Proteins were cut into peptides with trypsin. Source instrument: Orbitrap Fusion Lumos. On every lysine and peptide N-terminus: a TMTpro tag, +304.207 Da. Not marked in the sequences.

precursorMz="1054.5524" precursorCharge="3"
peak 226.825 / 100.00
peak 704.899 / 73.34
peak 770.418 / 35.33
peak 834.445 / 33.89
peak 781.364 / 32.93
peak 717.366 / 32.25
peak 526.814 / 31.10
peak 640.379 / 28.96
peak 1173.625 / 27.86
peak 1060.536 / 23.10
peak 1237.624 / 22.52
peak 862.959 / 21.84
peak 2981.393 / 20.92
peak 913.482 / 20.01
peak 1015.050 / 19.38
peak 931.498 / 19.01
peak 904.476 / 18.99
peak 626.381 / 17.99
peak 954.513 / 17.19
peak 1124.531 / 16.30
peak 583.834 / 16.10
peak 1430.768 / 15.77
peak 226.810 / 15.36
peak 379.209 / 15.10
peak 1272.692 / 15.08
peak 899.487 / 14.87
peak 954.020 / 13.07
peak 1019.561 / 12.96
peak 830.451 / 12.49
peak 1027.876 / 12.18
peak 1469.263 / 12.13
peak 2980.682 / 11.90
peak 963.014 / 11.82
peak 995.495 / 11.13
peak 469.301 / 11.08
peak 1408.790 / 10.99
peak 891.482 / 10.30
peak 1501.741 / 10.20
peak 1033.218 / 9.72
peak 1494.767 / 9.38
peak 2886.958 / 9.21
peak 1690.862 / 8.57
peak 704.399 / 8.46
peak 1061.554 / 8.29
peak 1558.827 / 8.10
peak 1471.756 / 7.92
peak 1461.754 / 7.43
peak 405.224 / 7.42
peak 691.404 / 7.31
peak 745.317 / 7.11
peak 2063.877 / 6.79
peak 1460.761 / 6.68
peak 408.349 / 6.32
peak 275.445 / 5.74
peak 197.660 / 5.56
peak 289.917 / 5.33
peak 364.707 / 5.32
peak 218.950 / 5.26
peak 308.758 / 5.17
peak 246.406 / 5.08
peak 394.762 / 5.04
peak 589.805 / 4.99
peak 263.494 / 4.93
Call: AKEDNIEMQGTVLETLPNTM[Oxidation]FR, very high, 99%
Modified residues: oxidation on M20; Calculated mass: 3160.6394 Da; Bonds covered: 13 of 21; Neutral mass: 3160.635 Da; Residues the ladder does not order: A1-E3, T15-L16, P17-R22
What each peak is:
b7++: 704.899
b8++: 770.418
b9++: 834.445
y6: 781.364
y6-CH4SO: 717.366
b4++: 526.814
b6++: 640.379
y10-CH4SO: 1173.625
y9-CH4SO: 1060.536
y10: 1237.624
b10++: 862.959
b11++: 913.482
y8-CH4SO: 931.498
b11-H2O++: 904.476
b12-H2O++ 13C: 954.513
y9: 1124.531
b5++: 583.834
y13-CH4SO: 1430.768
y11-CH4SO: 1272.692
b12-H2O++: 954.020
b13++: 1019.561
y7-CH4SO: 830.451
b12++: 963.014
y8: 995.495
b3++: 469.301
b7: 1408.790
parent-CH4SO+++: 1033.218
y13: 1494.767
y14-CH4SO: 1558.827
y3-CH4SO: 405.224